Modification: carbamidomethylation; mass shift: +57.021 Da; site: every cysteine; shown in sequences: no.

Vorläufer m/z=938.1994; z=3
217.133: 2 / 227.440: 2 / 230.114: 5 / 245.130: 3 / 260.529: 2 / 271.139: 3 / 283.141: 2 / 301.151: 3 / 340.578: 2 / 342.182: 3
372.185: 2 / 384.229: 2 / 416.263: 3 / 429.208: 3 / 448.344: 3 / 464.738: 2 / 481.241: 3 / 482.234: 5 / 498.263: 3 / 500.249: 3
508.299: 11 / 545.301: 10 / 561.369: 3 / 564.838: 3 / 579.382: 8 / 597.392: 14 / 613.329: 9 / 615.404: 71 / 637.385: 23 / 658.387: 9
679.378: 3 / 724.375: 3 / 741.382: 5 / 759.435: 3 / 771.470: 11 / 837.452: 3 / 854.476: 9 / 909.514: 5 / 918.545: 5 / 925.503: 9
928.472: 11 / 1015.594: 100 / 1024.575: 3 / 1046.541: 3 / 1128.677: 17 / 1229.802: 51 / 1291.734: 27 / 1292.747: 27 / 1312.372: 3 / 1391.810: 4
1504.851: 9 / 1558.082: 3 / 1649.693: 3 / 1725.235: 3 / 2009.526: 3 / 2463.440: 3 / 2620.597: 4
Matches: {"SAAAQALGALAVGNLNVYLPFILEQIR": "almost certain"}
Bonds covered: 18 of 26 | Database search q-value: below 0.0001 | Measured neutral mass: 2811.576 Da | Order not fixed by the main ion series: S1-A3, G8-A9, G13-L15, N16-V17, Q25-R27
Peak annotations:
416.263	y3
545.301	y4
658.387	y5
771.470	y6
918.545	y7
1015.594	y8
508.299	y8++
1128.677	y9
564.838	y9++
1291.734	y10
1504.851	y12
230.114	b3
301.151	b4
429.208	b5
500.249	b6
613.329	b7
741.382	b9
854.476	b10
925.503	b11
1024.575	b12
283.141	b4-H2O
482.234	b6-H2O
724.375	b9-NH3
837.452	b10-NH3
217.133	int(PF-CO)
245.130	int(PF)
271.139	int(AAQ)
1292.747	y10 isotope

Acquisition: The sample was taken from Caenorhabditis elegans. About 4000 worms per sample lysed with a TissueLyser II, in-solution tryptic digestion, micro-SPE clean-up, LC-MS/MS on a Q Exactive. Recorded for this sample: material: whole worms; extract: tryptic digest of worm lysate. The enzyme used for digestion was trypsin. MS/MS acquired on Q Exactive.